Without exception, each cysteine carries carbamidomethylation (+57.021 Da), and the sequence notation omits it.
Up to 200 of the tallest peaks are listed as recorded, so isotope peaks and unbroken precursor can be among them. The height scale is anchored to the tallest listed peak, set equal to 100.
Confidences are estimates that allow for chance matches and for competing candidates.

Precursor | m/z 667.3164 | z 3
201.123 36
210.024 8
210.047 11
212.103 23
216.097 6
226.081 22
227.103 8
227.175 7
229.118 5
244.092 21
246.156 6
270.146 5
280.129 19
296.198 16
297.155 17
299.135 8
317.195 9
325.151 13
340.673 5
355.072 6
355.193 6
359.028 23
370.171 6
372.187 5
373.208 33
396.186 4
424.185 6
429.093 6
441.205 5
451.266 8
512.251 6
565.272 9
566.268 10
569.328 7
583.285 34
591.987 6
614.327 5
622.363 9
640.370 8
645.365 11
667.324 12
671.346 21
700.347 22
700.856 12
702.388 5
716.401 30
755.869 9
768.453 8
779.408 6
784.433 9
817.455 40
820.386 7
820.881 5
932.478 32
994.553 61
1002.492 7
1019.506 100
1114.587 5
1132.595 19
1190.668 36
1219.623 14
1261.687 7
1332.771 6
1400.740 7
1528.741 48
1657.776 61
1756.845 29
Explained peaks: a2 at 216.097; b2-H2O at 226.081; b2 at 244.092; b3-H2O at 325.151; y3 at 451.266; y4 at 614.327; y5 at 671.346; y11²⁺ at 700.347; y12-H2O²⁺ at 755.869; y6 at 784.433; y13-H2O²⁺ at 820.386; y13-H2O²⁺ 13C at 820.881; y12 at 1528.741; y13 at 1657.776; y14 at 1756.845
Peptide call: ENVEESNREELGYYIR
ID confidence: 0.99
Precursor mass error: -0.5 ppm; Explained intensity: 27%; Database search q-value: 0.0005; Observed mass: 1998.927 Da; Order not fixed by the main ion series: E1-N2, S6-E10, Y14-R16

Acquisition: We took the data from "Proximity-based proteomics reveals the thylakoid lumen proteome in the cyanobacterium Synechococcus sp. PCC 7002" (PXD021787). Species listed for the study: Synechococcus sp. and Picosynechococcus sp. PCC 7002. Sample conditions: strain: PCC 7002; material: cells; medium: A+ medium, 37 °C, continuous light; treatment: biotin-phenol 2.5 mM 30 min then H2O2 10 mM 1 min (APEX2 labelling); extract: streptavidin enrichment of biotinylated proteins, on-bead trypsin digest. Enzyme: trypsin. These spectra were measured on Q Exactive HF-X. Where isotope peaks gave a fragment's charge, it was converted to its singly charged m/z.